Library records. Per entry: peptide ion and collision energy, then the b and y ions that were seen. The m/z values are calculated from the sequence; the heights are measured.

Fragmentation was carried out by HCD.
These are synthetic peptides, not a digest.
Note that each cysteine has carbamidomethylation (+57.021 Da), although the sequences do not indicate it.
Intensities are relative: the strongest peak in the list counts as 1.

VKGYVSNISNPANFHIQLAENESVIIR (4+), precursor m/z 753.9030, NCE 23
m/z 175.119 (I 0.26) y1; m/z 288.203 (I 0.19) y2; m/z 401.287 (I 0.27) y3; m/z 448.255 (I 0.09) b4; m/z 474.761 (I 0.16) b9(2+); m/z 500.355 (I 0.16) y4; m/z 547.324 (I 0.12) b5; m/z 587.388 (I 0.59) y5
m/z 651.018 (I 0.11) y17(3+); m/z 685.365 (I 0.08) b19(3+); m/z 728.380 (I 0.13) b20(3+); m/z 748.399 (I 0.68) b7; m/z 809.408 (I 0.37) b22(3+); m/z 830.473 (I 0.23) y7; m/z 838.419 (I 0.10) b23(3+); m/z 861.483 (I 0.15) b8
m/z 871.442 (I 0.09) b24(3+); m/z 871.455 (I 0.09) b16(2+); m/z 891.979 (I 0.19) y15(2+); m/z 927.497 (I 0.11) y16(2+); m/z 935.484 (I 0.10) b17(2+); m/z 948.515 (I 0.16) b9; m/z 959.516 (I 0.18) y8; m/z 976.023 (I 1.00) y17(2+)
m/z 1027.545 (I 0.08) b19(2+); m/z 1030.553 (I 0.10) y9; m/z 1033.045 (I 0.22) y18(2+); m/z 1062.558 (I 0.18) b10; m/z 1076.561 (I 0.29) y19(2+); m/z 1149.087 (I 0.09) b21(2+)

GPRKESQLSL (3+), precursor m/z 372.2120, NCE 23
m/z 132.102 (I 0.87) y1; m/z 219.134 (I 0.41) y2; m/z 328.180 (I 0.15) b6(2+); m/z 392.209 (I 0.30) b7(2+); m/z 448.751 (I 0.60) b8(2+); m/z 492.267 (I 1.00) b9(2+); m/z 568.320 (I 0.06) b5; m/z 655.352 (I 0.08) b6

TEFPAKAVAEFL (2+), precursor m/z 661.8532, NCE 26
m/z 132.102 (I 0.17) y1; m/z 231.098 (I 1.00) b2; m/z 279.170 (I 0.68) y2; m/z 378.166 (I 0.29) b3; m/z 408.213 (I 0.03) y3; m/z 458.250 (I 0.02) b9(2+); m/z 473.274 (I 0.13) y9(2+); m/z 475.219 (I 0.02) b4
m/z 479.250 (I 0.03) y4; m/z 522.772 (I 0.14) b10(2+); m/z 546.256 (I 0.02) b5; m/z 546.808 (I 0.25) y10(2+); m/z 578.318 (I 0.01) y5; m/z 596.306 (I 0.04) b11(2+); m/z 649.356 (I 0.02) y6; m/z 674.351 (I 0.02) b6
m/z 745.388 (I 0.07) b7; m/z 777.451 (I 0.04) y7; m/z 844.456 (I 0.15) b8; m/z 848.488 (I 0.05) y8; m/z 915.493 (I 0.14) b9; m/z 945.540 (I 0.81) y9; m/z 1044.536 (I 0.79) b10; m/z 1092.609 (I 0.32) y10
m/z 1191.604 (I 0.12) b11

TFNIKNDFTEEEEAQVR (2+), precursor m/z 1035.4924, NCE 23
m/z 175.119 (I 0.21) y1; m/z 363.166 (I 0.87) b3; m/z 402.246 (I 0.19) y3; m/z 473.283 (I 0.27) y4; m/z 476.250 (I 0.81) b4; m/z 602.326 (I 0.26) y5; m/z 718.388 (I 0.23) b6; m/z 797.871 (I 0.52) y13(2+)
m/z 833.415 (I 0.50) b7; m/z 854.413 (I 0.21) y14(2+); m/z 860.411 (I 0.25) y7; m/z 911.434 (I 0.62) y15(2+); m/z 980.484 (I 0.19) b8; m/z 989.453 (I 0.44) y8; m/z 1090.501 (I 0.21) y9; m/z 1352.596 (I 0.18) y11
m/z 1466.639 (I 1.00) y12; m/z 1594.734 (I 0.24) y13

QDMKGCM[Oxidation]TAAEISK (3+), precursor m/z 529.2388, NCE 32
m/z 147.113 (I 0.55) y1; m/z 234.145 (I 0.87) y2; m/z 244.093 (I 0.10) b2; m/z 347.229 (I 0.37) y3; m/z 476.271 (I 0.33) y4; m/z 547.309 (I 1.00) y5; m/z 560.250 (I 0.37) b5; m/z 606.292 (I 0.21) y11(2+)
m/z 618.346 (I 0.78) y6; m/z 671.812 (I 0.33) y12(2+); m/z 719.393 (I 0.52) y7; m/z 720.280 (I 0.07) b6; m/z 729.325 (I 0.18) y13(2+); m/z 866.429 (I 0.09) y8; m/z 1083.481 (I 0.10) y10

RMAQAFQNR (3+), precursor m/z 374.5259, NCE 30
m/z 175.119 (I 0.27) y1; m/z 244.126 (I 0.10) b4(2+); m/z 279.644 (I 0.01) b5(2+); m/z 282.648 (I 0.04) y4(2+); m/z 288.149 (I 0.17) b2; m/z 289.162 (I 0.24) y2; m/z 359.186 (I 0.50) b3; m/z 417.220 (I 1.00) y3
m/z 487.245 (I 0.69) b4; m/z 558.282 (I 0.53) b5; m/z 564.289 (I 0.57) y4; m/z 635.326 (I 0.35) y5; m/z 705.350 (I 0.04) b6

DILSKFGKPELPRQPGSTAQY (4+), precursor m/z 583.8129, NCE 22
m/z 182.081 (I 0.73) y1; m/z 229.118 (I 0.07) b2; m/z 310.140 (I 0.05) y2; m/z 342.202 (I 0.02) b3; m/z 429.234 (I 0.01) b4; m/z 558.308 (I 0.01) b10(2+); m/z 617.676 (I 0.03) b17(3+); m/z 635.339 (I 0.01) y17(3+)
m/z 651.358 (I 0.24) b18(3+); m/z 675.037 (I 0.86) b19(3+); m/z 717.723 (I 1.00) b20(3+); m/z 889.514 (I 0.01) b8; m/z 976.534 (I 0.02) b18(2+); m/z 1012.052 (I 0.07) b19(2+)

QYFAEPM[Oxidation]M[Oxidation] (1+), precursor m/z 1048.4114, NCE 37
m/z 166.053 (I 0.20) y1; m/z 292.129 (I 0.20) b2; m/z 313.089 (I 0.66) y2; m/z 410.141 (I 1.00) y3; m/z 439.198 (I 0.19) b3; m/z 639.277 (I 0.01) b5

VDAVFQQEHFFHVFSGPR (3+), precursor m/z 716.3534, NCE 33
m/z 165.100 (I 0.05) y3(2+); m/z 175.119 (I 0.05) y1; m/z 215.103 (I 0.75) b2; m/z 272.172 (I 0.03) y2; m/z 286.140 (I 1.00) b3; m/z 329.193 (I 0.06) y3; m/z 385.208 (I 0.10) b4; m/z 400.214 (I 0.06) y7(2+)
m/z 416.225 (I 0.12) y4; m/z 473.748 (I 0.01) y8(2+); m/z 532.277 (I 0.01) b5; m/z 547.283 (I 0.04) y9(2+); m/z 563.294 (I 0.36) y5; m/z 601.285 (I 0.02) b10(2+); m/z 615.812 (I 0.19) y10(2+); m/z 660.335 (I 0.01) b6
m/z 662.362 (I 0.24) y6; m/z 680.333 (I 0.08) y11(2+); m/z 743.349 (I 0.03) b12(2+); m/z 744.363 (I 0.16) y12(2+); m/z 788.394 (I 0.01) b7; m/z 799.421 (I 0.42) y7; m/z 808.392 (I 0.13) y13(2+); m/z 881.926 (I 0.97) y14(2+)
m/z 931.460 (I 0.20) y15(2+); m/z 946.489 (I 0.31) y8; m/z 966.979 (I 0.20) y16(2+); m/z 1024.492 (I 0.19) y17(2+); m/z 1054.495 (I 0.01) b9; m/z 1093.558 (I 0.23) y9; m/z 1201.564 (I 0.02) b10; m/z 1230.617 (I 0.17) y10
m/z 1348.632 (I 0.02) b11; m/z 1359.659 (I 0.09) y11; m/z 1487.718 (I 0.05) y12; m/z 1615.776 (I 0.01) y13